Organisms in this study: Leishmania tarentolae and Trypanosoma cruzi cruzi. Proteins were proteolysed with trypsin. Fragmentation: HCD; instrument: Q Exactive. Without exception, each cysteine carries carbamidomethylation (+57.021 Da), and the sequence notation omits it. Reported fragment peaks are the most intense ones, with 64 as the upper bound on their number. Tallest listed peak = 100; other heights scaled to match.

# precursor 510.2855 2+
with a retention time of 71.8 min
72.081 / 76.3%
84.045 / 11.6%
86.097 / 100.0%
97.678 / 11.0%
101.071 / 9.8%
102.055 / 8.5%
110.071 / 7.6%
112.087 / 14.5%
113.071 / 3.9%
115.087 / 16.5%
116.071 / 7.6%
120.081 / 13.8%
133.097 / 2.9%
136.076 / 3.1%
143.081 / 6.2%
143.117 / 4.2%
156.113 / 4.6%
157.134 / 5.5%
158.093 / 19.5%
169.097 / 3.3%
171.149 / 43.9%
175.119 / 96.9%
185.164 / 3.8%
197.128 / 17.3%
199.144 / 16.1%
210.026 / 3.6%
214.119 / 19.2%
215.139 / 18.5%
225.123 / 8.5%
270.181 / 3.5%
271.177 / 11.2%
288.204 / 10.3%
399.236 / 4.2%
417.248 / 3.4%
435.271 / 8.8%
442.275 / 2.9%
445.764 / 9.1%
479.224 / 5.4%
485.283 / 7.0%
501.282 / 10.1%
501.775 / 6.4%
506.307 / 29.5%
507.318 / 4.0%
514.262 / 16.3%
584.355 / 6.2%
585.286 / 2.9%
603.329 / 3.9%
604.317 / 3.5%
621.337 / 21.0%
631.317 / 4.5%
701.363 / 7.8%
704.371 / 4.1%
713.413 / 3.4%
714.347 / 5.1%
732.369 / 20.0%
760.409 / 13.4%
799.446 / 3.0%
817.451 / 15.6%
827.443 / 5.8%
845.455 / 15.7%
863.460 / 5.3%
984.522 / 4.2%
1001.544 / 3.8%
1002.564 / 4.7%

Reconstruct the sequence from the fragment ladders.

Precursor m/z 510.2855 at 2+ works out to 1018.556 Da neutral mass.

In the y series, reading runs from the C-terminus and begins at water plus a proton (19.018):
y1 175.119: +156.101 = R
y2 288.204: +113.085 = L/I
y3 435.271: +147.067 = F
y4 506.307: +71.036 = A
y5 621.337: +115.030 = D
Final y -> MH+: 398.23 = an unresolved gap

In the b series, reading runs from the N-terminus and begins at a proton (1.007):
b? 399.236: +398.229 = an unresolved gap
b? 514.262: +115.026 = D
b? 732.369: +218.107 = a mass that would fit A + F
b? 845.455: +113.086 = L/I
From the end of the b ladder to the whole peptide (MH+, less water): 156.10 = R

The steps fix (398.229 Da)DAFLR, where a mass stands for residues that they leave open. Any L could be I.

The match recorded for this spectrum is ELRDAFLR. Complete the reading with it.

ELR weighs 398.228, for the gap of 398.229.
Peptide mass: 1018.556 Da (calculated).

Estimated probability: 99%
Assignments: 84.045 immonium E-H2O, 86.097 immonium L/I, 102.055 a1, 112.087 immonium R-NH3, 120.081 immonium F, 158.093 y1-NH3, 175.119 y1, 215.139 a2, 225.123 b2-H2O, 271.177 y2-NH3, 288.204 y2, 399.236 b3, 435.271 y3, 445.764 y7(2+), 501.282 prec-H2O(2+), 501.775 prec-NH3(2+), 506.307 y4, 514.262 b4, 603.329 y5-H2O, 621.337 y5, 704.371 a6, 732.369 b6, 760.409 y6-NH3, 827.443 b7-H2O, 845.455 b7